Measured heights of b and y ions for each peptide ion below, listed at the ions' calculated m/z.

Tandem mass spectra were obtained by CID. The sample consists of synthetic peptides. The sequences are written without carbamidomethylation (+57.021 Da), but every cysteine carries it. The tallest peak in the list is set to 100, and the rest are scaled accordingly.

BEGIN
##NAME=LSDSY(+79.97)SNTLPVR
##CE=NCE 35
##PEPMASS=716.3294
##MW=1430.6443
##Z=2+
Product m/z	Abundance	ion
316.150	2.0	b3
371.240	100.0	y3
403.182	2.0	b4
484.324	24.0	y4
515.242	2.0	y8++
558.758	3.0	y9++
585.372	9.0	y5
616.271	10.0	y10++
646.212	6.0	b5
659.787	5.0	y11++
699.415	12.0	y6
733.244	1.0	b6
786.447	18.0	y7
847.287	3.0	b7
948.335	8.0	b8
1029.476	9.0	y8
1061.419	35.0	b9
1116.509	10.0	y9
1231.535	5.0	y10
1257.540	4.0	b11
END

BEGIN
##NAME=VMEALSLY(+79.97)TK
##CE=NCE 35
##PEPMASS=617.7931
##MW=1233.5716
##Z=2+
Product m/z	Abundance	ion
231.116	14.0	b2
248.160	4.0	y2
346.157	3.0	y5++
360.159	14.0	b3
402.699	5.0	y6++
431.196	20.0	b4
438.217	2.0	y7++
491.190	41.0	y3
502.739	18.0	y8++
544.280	45.0	b5
568.259	47.0	y9++
604.274	40.0	y4
631.312	12.0	b6
691.306	100.0	y5
744.396	37.0	b7
804.390	37.0	y6
875.427	38.0	y7
987.426	14.0	b8
1004.470	45.0	y8
1088.473	22.0	b9
1135.510	5.0	y9
END

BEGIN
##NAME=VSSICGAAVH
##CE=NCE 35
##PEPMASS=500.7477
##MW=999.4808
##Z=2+
Product m/z	Abundance	ion
156.077	4.8	y1
187.108	10.7	b2
255.145	3.6	y2
274.140	4.8	b3
307.639	14.3	y6++
326.182	15.5	y3
364.181	4.8	y7++
387.224	17.9	b4
397.219	6.0	y4
407.697	34.5	y8++
451.213	52.4	y9++
454.241	48.8	y5
547.254	8.3	b5
604.276	7.1	b6
614.271	100.0	y6
675.313	7.1	b7
727.356	19.0	y7
746.350	2.4	b8
814.388	47.6	y8
845.419	4.8	b9
901.420	11.9	y9
END

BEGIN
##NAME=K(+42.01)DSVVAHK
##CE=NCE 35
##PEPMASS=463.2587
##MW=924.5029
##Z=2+
Product m/z	Abundance	ion
147.113	4.0	y1
284.172	9.0	y2
286.140	31.0	b2
320.692	2.0	y6++
355.209	21.0	y3
373.172	9.0	b3
390.206	3.0	b7++
454.277	100.0	y4
472.240	4.0	b4
553.346	11.0	y5
571.309	6.0	b5
640.378	47.0	y6
642.346	5.0	b6
755.405	10.0	y7
779.405	14.0	b7
END

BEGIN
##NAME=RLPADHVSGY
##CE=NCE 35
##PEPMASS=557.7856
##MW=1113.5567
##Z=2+
Product m/z	Abundance	ion
182.081	13.0	y1
239.103	5.0	y2
270.192	7.0	b2
326.135	16.0	y3
345.688	100.0	b6++
395.222	72.0	b7++
423.193	1.0	y8++
425.203	11.0	y4
438.282	4.0	b4
438.738	99.0	b8++
467.249	57.0	b9++
553.309	17.0	b5
677.289	3.0	y6
690.368	48.0	b6
789.437	49.0	b7
845.379	12.0	y8
876.469	1.0	b8
933.490	3.0	b9
958.463	2.0	y9
END